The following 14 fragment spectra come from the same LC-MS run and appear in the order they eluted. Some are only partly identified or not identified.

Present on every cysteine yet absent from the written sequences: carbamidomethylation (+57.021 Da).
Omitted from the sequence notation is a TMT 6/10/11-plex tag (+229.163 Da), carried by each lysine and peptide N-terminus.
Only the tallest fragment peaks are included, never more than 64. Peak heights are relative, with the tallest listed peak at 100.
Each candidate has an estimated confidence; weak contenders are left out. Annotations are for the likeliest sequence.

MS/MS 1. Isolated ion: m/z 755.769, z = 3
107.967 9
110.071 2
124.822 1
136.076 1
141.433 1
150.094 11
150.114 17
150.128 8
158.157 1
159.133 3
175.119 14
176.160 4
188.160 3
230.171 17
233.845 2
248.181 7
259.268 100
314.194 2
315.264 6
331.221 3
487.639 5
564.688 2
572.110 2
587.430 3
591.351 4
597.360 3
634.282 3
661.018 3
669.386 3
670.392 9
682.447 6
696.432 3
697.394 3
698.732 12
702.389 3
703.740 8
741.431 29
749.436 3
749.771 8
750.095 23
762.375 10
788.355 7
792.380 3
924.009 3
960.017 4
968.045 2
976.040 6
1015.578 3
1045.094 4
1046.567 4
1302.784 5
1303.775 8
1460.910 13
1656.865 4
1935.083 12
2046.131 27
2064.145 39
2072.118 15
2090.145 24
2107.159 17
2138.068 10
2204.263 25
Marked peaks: none
Leading candidate: none found

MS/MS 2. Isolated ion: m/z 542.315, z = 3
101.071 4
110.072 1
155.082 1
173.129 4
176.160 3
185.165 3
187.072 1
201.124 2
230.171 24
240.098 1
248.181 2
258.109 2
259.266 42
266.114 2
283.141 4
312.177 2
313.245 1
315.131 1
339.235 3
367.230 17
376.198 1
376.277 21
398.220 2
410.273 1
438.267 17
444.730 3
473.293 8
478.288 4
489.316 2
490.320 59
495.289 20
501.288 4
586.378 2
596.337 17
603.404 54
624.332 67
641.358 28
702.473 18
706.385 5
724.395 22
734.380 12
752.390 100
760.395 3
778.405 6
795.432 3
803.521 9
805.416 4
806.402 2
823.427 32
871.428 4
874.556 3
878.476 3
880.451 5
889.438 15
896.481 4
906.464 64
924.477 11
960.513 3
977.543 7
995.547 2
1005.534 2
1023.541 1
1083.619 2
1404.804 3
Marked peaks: none
Leading candidate: unassigned

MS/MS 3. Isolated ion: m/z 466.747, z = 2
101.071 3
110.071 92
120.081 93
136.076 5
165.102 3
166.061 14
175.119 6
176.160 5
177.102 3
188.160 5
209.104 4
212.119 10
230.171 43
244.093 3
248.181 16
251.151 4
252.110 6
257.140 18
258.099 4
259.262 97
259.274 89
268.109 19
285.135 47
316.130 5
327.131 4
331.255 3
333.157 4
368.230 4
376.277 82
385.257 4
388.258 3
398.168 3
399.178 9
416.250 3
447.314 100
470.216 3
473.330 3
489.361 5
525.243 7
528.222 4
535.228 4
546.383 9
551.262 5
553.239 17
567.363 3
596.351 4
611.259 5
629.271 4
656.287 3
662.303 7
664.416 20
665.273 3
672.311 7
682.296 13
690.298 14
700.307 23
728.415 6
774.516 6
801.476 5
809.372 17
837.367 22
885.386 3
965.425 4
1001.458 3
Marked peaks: none
Leading candidate: unidentified

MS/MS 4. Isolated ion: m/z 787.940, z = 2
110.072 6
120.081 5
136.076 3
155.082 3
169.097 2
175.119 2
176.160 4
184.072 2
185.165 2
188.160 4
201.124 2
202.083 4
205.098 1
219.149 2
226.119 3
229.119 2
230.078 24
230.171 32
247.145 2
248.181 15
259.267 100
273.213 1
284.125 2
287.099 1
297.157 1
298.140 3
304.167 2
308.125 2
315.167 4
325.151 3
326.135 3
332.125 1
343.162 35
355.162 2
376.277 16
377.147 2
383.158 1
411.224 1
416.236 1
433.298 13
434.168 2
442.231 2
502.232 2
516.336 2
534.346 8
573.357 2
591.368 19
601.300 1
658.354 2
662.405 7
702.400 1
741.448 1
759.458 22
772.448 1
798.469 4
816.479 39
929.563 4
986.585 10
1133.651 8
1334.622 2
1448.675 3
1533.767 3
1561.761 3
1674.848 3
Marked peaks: none
Leading candidate: no peptide assigned

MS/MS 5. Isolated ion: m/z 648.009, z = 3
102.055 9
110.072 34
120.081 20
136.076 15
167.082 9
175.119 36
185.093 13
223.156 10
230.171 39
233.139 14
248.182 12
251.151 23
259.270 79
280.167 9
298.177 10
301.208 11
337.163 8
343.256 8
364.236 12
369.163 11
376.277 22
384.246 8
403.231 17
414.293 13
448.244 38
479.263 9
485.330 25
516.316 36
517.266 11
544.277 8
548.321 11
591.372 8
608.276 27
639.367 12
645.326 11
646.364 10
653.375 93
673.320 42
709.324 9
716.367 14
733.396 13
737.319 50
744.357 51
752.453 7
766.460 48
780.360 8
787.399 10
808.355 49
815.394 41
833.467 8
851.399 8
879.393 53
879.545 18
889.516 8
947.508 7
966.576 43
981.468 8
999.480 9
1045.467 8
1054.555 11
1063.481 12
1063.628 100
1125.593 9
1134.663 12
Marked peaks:
175.119	y1
403.231	y3
516.316	y4
653.375	y5
766.460	y6
879.545	y7
966.576	y8
1063.628	y9
1134.663	y10
301.208	b1
448.244	b2
608.276	b3
737.319	b4
808.355	b5
879.393	b6
1063.481	b8
384.246	b2-CH4SO
544.277	b3-CH4SO
673.320	b4-CH4SO
744.357	b5-CH4SO
815.394	b6-CH4SO
999.480	b8-CH4SO
1045.467	b8-H2O
709.324	a4
780.360	a5
851.399	a6
167.082	int PS-H2O
185.093	int PS
223.156	int IH-CO
251.151	int IH
280.167	int PSI-H2O
298.177	int PSI
364.236	int IIH
479.263	int HLLD
548.321	int PSIIH
102.055	E immonium
110.072	H immonium
230.171	cleaved tag
Leading candidate: AM[Oxidation]CEAAPSIIHLLDR
Probability correct: 99%
Other contenders: none close
Molecular formula: C80[13C]4H141N22[15N]O25S2; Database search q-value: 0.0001; Order taken from the database: L13-D14

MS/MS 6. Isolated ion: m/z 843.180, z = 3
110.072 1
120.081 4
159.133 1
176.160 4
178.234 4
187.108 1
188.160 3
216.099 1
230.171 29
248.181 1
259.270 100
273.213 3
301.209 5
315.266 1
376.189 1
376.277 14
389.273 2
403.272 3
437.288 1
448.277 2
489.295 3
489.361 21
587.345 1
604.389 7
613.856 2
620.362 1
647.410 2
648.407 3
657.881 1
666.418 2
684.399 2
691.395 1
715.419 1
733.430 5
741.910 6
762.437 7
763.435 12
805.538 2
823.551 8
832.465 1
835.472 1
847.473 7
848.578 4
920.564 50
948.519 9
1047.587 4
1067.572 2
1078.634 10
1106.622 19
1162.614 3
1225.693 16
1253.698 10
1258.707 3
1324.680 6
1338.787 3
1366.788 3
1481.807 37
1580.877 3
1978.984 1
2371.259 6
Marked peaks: none
Leading candidate: no reliable match

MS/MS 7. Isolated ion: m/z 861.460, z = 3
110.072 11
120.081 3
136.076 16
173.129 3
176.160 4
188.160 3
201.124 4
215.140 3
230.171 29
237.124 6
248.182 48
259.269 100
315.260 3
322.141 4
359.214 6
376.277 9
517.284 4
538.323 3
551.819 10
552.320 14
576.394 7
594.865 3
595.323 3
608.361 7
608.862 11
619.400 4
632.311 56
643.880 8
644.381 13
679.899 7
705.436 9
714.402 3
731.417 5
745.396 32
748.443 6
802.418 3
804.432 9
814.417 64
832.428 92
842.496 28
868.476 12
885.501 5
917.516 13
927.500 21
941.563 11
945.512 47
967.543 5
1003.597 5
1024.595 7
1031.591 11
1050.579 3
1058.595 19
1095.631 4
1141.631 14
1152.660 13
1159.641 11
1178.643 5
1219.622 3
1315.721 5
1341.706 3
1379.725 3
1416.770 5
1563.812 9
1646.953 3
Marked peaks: none
Leading candidate: not identified

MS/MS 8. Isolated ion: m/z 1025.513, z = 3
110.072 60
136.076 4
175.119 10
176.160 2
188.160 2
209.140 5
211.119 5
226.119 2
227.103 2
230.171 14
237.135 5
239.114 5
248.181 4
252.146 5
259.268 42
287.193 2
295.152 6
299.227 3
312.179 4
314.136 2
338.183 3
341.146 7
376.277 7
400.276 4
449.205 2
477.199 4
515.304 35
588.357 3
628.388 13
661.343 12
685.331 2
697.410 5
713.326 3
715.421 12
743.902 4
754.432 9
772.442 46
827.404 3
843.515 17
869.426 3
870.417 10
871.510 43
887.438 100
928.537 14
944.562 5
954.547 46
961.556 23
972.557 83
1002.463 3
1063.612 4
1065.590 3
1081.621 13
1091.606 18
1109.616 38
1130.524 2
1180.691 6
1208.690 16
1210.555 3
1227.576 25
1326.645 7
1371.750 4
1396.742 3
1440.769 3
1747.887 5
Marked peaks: none
Leading candidate: unassigned
Part of the spectrum fits: GLDISGVTHVYNFDVPQDPESYVHR/3 at m/z 1025.18, with y1 175.119, y2 312.179, b2 400.276, b3 515.304, b4 628.388, y5 661.343, b5 715.421, b6 772.442, b7 871.510, y7 887.438, b8 972.557, y8 1002.463, b9 1109.616, y9 1130.524, b10 1208.690, y10 1227.576, y11 1326.645, b11 1371.750, b14 1747.887

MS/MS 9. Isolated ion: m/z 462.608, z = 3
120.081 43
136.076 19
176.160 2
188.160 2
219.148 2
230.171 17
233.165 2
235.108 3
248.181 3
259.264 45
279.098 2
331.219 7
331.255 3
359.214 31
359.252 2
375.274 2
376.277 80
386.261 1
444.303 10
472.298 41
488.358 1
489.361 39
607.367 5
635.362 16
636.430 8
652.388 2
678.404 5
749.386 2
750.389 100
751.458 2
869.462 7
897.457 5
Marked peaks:
376.277	y1
489.361	y2
359.214	b1
897.457	b5
359.252	y1-NH3
331.219	a1
869.462	a5
279.098	int DY
120.081	F immonium
136.076	Y immonium
230.171	cleaved tag
Leading candidate: EFLDYLK
Probability correct: 30%
Other contenders: none close

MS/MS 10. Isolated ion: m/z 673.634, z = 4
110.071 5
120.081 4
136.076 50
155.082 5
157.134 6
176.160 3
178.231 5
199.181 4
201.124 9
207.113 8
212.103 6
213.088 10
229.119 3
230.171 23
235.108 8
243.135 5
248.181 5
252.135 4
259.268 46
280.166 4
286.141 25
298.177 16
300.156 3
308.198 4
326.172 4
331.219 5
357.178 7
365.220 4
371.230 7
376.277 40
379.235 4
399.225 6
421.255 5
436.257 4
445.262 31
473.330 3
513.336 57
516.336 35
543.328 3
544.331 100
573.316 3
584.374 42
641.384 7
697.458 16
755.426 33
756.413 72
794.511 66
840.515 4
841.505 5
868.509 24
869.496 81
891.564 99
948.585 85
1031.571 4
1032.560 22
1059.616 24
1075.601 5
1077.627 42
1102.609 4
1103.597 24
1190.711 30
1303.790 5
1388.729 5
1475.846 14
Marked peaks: none
Leading candidate: unidentified
Part of the spectrum fits: TNVPNIYAIGDIIEGPPLAHK/4 at m/z 673.39, with y1 376.277, b2 445.262, y2 513.336, b3 544.331, y3 584.374, b4 641.384, y4 697.458, b5 755.426, y5 794.511, b6 868.509, y6 891.564, y7 948.585, b7 1031.571, y8 1077.627, b8 1102.609, y9 1190.711, y10 1303.790, y12 1475.846

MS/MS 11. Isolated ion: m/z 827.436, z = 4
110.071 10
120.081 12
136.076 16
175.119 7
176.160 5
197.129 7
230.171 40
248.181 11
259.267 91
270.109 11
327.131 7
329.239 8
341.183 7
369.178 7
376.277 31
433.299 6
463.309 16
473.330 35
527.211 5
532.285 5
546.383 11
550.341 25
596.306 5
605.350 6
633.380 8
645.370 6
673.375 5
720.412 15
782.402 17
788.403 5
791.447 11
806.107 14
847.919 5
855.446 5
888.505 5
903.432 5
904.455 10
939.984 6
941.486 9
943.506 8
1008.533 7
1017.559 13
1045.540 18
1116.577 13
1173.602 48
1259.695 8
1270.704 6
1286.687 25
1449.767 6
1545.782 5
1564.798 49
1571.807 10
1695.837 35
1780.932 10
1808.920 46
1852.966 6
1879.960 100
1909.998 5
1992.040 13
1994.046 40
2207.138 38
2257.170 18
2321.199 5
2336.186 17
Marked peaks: none
Leading candidate: no confident match
Part of the spectrum fits: VSAGEDDTSKDMLALVDELASM[Oxidation]SSK/4 at m/z 826.43, with y1 376.277, y2 463.309, y3 550.341, b5 673.375, b6 788.403, y6 855.446, b7 903.432, b15 1992.040

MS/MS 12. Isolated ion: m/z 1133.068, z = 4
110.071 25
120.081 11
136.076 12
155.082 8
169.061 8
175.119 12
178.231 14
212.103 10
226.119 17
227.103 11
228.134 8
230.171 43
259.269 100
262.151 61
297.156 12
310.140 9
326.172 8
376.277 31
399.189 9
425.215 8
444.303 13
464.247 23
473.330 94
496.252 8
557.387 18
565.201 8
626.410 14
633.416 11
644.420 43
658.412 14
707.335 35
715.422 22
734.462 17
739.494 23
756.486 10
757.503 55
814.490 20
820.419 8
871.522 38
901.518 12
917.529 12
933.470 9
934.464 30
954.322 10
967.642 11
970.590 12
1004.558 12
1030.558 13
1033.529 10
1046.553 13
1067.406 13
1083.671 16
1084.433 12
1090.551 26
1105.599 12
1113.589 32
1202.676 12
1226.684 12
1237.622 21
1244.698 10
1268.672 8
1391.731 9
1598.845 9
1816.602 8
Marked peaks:
376.277	y1
473.330	y2
658.412	y4
917.529	y7
1004.558	y8
1105.599	y9
1268.672	y10
444.303	b2
557.387	b3
644.420	b4
757.503	b5
967.642	b7
626.410	b4-H2O
739.494	b5-H2O
326.172	int PLD
399.189	int PETA
136.076	Y immonium
230.171	cleaved tag
Leading candidate: TILSLPLDENDEGNPETAVTAENLAYM[Oxidation]IYTSGTTGQPK as its M+1 isotope
Probability correct: 90%
Other contenders: none close
Molecular formula: C191[13C]8H317N45[15N]2O70S; Order taken from the database: T1-I2, P6-L7, D8-I28, G32-T34, G35-Q36

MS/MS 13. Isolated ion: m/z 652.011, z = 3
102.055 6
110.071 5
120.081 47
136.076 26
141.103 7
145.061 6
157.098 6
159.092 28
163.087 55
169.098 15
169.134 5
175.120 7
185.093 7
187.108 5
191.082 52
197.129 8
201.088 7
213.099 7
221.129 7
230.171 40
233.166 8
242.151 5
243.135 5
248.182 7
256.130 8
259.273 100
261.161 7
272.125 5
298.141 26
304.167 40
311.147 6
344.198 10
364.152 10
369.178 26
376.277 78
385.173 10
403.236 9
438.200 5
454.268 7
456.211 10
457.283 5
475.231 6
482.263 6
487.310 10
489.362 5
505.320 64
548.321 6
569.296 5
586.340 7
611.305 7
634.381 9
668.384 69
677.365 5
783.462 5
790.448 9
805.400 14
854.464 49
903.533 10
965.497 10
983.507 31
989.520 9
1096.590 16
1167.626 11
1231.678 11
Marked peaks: none
Leading candidate: unknown

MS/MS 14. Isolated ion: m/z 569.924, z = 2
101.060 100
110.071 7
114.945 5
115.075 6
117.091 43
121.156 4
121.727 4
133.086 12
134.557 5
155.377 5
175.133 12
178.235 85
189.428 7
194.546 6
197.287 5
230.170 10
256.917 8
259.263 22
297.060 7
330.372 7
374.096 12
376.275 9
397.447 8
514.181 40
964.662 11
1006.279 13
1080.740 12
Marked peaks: none
Leading candidate: no reliable match

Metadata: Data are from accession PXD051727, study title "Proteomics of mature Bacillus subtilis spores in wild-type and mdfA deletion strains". Derived from Bacillus subtilis PY79. Recorded for this sample: strain: PY79; material: mature spores; extract: high pH reversed-phase peptide fraction; fraction: 4. Digestion of the proteins employed trypsin. The instrument was Orbitrap Fusion.